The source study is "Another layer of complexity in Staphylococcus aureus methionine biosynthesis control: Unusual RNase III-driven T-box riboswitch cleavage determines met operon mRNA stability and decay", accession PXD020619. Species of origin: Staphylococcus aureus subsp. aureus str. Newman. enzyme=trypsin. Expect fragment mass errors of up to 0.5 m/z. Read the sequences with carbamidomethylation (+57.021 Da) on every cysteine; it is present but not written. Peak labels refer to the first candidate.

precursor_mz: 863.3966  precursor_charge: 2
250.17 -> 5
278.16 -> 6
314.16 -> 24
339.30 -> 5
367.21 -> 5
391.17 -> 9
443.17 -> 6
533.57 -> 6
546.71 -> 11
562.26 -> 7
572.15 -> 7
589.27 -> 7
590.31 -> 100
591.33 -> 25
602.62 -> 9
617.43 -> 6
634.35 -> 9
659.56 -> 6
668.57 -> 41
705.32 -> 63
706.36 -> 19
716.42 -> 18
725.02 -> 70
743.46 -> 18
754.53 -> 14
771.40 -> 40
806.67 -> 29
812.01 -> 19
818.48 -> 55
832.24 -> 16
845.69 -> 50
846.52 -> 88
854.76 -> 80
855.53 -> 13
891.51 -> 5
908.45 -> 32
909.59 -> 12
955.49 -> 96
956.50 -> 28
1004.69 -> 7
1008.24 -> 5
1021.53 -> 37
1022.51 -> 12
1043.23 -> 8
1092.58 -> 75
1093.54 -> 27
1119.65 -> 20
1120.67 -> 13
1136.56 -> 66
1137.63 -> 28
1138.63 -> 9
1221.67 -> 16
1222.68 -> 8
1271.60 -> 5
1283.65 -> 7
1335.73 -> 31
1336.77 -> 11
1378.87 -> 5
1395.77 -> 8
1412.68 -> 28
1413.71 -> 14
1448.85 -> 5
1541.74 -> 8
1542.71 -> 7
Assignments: 314.16 y2; 443.17 y3; 590.31 y4; 705.32 y5; 818.48 y6; 955.49 y7; 1092.58 y8; 546.71 y8++; 1221.67 y9; 1335.73 y10; 668.57 y10++; 1448.85 y11; 725.02 y11++; 806.67 y12++; 278.16 b2; 391.17 b3; 634.35 b5; 771.40 b6; 908.45 b7; 1021.53 b8; 1136.56 b9; 1283.65 b10; 1412.68 b11; 1541.74 b12; 659.56 y10-H2O++; 617.43 b5-NH3; 891.51 b7-NH3; 250.17 a2; 854.76 parent-H2O++; 591.33 y4 iso1; 706.36 y5 iso1; 909.59 b7 iso1; 956.50 y7 iso1; 1022.51 b8 iso1; 1093.54 y8 iso1; 1137.63 b9 iso1; 1222.68 y9 iso1; 1336.77 y10 iso1; 1413.71 b11 iso1; 1542.71 b12 iso1
Putative IDs:
1) NYLNEHHIDFEER(+10.01): 99%
Formula: C69[13C]6H106N18[15N]4O25; Calculated monoisotopic mass: 1724.7782 Da; Mass error: +0.2 ppm; Share of listed intensity explained: 76%; Bonds covered: 12 of 12; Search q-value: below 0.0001; Source protein: Redoxin faimily protein NrdH (nrdH, A0A0H3KC34); Residues: 20-32; Taxon: Staphylococcus aureus; Precursor neutral mass: 1724.779 Da; Order not fixed by the main ion series: none